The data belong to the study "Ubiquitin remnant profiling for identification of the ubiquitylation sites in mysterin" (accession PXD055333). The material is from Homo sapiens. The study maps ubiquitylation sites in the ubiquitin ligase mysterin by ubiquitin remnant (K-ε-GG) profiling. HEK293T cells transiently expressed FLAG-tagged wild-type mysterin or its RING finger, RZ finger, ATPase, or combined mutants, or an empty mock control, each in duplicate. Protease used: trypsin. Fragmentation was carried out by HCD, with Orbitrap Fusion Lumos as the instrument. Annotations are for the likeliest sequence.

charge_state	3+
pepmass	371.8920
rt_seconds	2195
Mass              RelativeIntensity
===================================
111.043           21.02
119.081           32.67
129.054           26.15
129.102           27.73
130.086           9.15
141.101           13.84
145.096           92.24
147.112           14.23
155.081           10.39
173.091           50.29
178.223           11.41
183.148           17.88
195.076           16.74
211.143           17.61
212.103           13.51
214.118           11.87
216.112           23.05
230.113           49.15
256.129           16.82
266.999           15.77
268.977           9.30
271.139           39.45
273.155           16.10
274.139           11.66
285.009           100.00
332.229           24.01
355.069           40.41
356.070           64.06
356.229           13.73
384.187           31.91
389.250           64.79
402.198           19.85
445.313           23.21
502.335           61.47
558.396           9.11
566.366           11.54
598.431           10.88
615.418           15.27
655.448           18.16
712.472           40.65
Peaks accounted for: 147.112 (y1), 389.250 (y2), 502.335 (y3), 615.418 (y4), 712.472 (y5), 173.091 (b2), 274.139 (b3), 402.198 (b4), 129.102 (y1-H2O), 130.086 (y1-NH3), 155.081 (b2-H2O), 256.129 (b3-H2O), 384.187 (b4-H2O), 145.096 (a2), 566.366 (PLLK[+114.0429] internal)
Sequence: TATQPLLK[+114.0429]K
Estimated probability: 0.99
Precursor mass error: -1.1 ppm
Matched intensity: 43%
Cleavages seen: 7 of 8
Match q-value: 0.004
Source protein: Solute carrier family 12 member 2 (SLC12A2, P55011)
Location: 984-992
Order not shown by the fragments: T1-A2